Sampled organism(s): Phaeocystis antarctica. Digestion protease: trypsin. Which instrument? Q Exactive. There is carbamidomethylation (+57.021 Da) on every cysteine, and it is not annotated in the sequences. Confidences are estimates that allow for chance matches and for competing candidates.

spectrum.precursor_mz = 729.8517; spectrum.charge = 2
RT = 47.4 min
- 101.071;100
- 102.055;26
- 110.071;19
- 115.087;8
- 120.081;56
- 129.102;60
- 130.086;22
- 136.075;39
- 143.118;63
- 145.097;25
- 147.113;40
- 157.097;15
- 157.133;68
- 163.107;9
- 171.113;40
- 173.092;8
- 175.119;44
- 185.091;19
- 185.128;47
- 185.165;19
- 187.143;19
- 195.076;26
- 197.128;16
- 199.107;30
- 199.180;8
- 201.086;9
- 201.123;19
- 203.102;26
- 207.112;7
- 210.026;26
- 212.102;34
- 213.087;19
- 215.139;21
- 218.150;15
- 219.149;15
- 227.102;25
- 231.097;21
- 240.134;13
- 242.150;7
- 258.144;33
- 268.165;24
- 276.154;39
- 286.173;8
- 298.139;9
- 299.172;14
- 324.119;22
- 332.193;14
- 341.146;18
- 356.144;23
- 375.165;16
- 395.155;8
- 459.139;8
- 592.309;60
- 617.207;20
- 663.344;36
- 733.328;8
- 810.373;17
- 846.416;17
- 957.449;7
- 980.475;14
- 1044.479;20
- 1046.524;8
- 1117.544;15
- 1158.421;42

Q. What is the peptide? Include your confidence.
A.
* ALTESFM(ox)APYNAK (0.99)

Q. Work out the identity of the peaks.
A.
Imm-E	102.055
Imm-F	120.081
y1-H2O+	129.102
y1-NH3+	130.086
Imm-Y	136.075
y1+	147.113
a2+	157.133
b2+	185.128
y2-NH3+	201.123
y2+	218.150
b3-H2O+	268.165
b3+	286.173
y3+	332.193
PYN internal	375.165
y5+	592.309
y6+	663.344
y7+	810.373
y8+	957.449
y9+	1044.479

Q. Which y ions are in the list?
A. y1, y2, y3, y5, y6, y7, y8 and y9.

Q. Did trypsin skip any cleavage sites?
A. Missed cleavages: none.

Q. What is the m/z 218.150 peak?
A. The signal at m/z 218.150 is annotated y2+: the last 2 residues (AK), charge 1+.

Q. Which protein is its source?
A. NAD(P)-binding domain-containing protein (PANT1444_LOCUS4143, A0A7S0E5F8), residues 614 to 626.